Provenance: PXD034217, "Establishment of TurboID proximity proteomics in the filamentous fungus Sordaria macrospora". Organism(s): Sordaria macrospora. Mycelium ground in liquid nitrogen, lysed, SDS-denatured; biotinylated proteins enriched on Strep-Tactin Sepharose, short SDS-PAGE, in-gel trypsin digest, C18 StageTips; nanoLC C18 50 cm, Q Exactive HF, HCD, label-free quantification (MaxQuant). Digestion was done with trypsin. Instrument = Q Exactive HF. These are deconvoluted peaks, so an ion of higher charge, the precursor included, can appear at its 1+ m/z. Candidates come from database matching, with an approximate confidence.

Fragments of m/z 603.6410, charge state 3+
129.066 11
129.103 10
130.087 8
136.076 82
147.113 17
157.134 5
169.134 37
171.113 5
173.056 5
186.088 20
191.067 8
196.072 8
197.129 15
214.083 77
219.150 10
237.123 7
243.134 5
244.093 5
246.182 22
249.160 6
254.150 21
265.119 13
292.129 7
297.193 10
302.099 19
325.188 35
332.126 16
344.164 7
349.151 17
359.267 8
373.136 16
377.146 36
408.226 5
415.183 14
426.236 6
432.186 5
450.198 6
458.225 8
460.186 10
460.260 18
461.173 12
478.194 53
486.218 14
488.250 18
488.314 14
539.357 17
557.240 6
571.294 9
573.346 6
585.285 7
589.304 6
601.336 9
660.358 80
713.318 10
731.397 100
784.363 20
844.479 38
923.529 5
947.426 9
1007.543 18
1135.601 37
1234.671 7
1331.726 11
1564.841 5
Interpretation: (+27.99)-GQYTPVGAYLAGDEIVK, likely; alternatively GQYT(+27.99)PVGAYLAGDEIVK, unlikely
Positional isomers that this scan does not fully resolve.
Source protein: Pyruvate carboxylase (SMACR_05967, A0A8S8ZUM7)
Location: 75-91
Observed mass: 1807.901 Da
Peaks accounted for for the leading candidate: int(GA) (129.066) | y1-H2O (129.103) | y1-NH3 (130.087) | imm(Y) (136.076) | y1 (147.113) | int(PV-CO) (169.134) | int(GD) (173.056) | a2 (186.088) | b2-H2O (196.072) | int(PV) (197.129) | b2 (214.083) | int(YT-CO) (237.123) | int(EI) (243.134) | int(AGD) (244.093) | y2 (246.182) | int(PVG) (254.150) | int(YT) (265.119) | int(QY) (292.129) | int(GDE) (302.099) | int(PVGA) (325.188) | a3 (349.151) | y3 (359.267) | int(AGDE) (373.136) | b3 (377.146) | int(GDEI) (415.183) | a4 (450.198) | b4-H2O (460.186) | b4 (478.194) | int(PVGAY) (488.250) | b5-H2O (557.240) | int(PVGAYL) (601.336) | y6 (660.358) | y7 (731.397) | b8-H2O (784.363) | y8 (844.479) | b9-H2O (947.426) | y9 (1007.543) | y11 (1135.601) | y12 (1234.671) | y13 (1331.726)